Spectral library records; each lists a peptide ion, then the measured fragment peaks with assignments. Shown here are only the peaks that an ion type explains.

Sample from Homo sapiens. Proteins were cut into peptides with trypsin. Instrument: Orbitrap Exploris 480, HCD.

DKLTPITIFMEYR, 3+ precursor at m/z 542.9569
120.08 : 0.63 (Imm-F)
136.07 : 0.09 (Imm-Y)
175.12 : 0.17 (y1)
187.14 : 0.22 (int(LT-CO))
215.14 : 0.26 (int(LT))
278.16 : 0.13 (b5^2)
338.18 : 0.34 (y2)
376.21 : 0.11 (b7-H2O^2)
458.26 : 0.28 (b4)
467.22 : 0.27 (y3)
555.31 : 0.12 (b5)
598.27 : 0.54 (y4)
668.39 : 0.23 (b6)
745.33 : 1.00 (y5)
751.43 : 0.40 (b7-H2O)
858.41 : 0.25 (y6)
959.47 : 0.31 (y7)
Estimated probability: 99%